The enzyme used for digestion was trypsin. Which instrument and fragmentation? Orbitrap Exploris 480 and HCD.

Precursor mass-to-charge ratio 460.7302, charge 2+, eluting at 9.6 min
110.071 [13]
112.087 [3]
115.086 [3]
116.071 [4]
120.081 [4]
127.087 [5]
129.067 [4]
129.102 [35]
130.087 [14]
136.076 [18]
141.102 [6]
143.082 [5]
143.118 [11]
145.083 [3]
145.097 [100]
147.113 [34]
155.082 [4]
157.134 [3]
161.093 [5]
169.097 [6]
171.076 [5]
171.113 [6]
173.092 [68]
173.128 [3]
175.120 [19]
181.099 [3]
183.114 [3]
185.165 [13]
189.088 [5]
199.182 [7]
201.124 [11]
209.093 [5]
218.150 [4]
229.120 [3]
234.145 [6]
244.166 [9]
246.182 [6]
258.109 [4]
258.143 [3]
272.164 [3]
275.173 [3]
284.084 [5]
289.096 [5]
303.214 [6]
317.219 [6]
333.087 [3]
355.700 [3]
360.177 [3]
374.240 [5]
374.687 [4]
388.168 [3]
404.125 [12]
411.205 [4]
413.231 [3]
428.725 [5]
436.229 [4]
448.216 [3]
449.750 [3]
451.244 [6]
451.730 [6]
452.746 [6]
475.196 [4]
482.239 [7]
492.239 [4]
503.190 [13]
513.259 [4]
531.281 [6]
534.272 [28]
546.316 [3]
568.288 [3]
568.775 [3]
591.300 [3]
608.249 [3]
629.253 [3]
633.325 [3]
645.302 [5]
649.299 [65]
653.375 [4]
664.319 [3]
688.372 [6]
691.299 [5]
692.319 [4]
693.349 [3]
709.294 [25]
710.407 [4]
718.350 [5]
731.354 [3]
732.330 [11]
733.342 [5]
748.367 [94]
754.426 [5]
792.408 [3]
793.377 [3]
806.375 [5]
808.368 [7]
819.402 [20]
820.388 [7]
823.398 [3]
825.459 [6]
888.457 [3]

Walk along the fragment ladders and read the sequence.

The precursor is at m/z 460.7302, its charge is 2+, and its neutral mass is 919.446 Da.

y series (read from the C-terminus; start 19.018, water plus a proton):
y1 147.113: +128.095 = K
y2 246.182: +99.069 = V
y3 317.219: +71.037 = A
y4 374.240: +57.021 = G
y5 534.272: +160.032 = C(+57.02)
y6 649.299: +115.027 = D
y7 748.367: +99.068 = V
y8 819.402: +71.035 = A
How far from the last y ion to MH+? 101.05 = T

The b series goes from the N-terminus, and its starting value is a proton (1.007):
b2 173.092: +172.085 = a gap that may be A + T (this step gives no order)
b3 272.164: +99.072 = V

Calculated mass 919.443 Da; matched peptide TAVDC(+57.02)GAVK.

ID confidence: 99%
Peak labels: 147.11 y(1) | 246.18 y(2) | 317.22 y(3) | 374.24 y(4) | 534.27 y(5) | 649.30 y(6) | 748.37 y(7) | 374.69 y(7)++ | 819.40 y(8) | 173.09 b(2) | 272.16 b(3) | 129.10 y(1)-H2O | 130.09 y(1)-NH3 | 155.08 b(2)-H2O | 145.10 a(2) | 244.17 a(3) | 129.07 GA internal | 143.12 AV-CO internal | 171.11 AV internal | 289.10 C(+57.02)GA internal | 333.09 DC(+57.02)G internal | 388.17 C(+57.02)GAV internal | 404.13 DC(+57.02)GA internal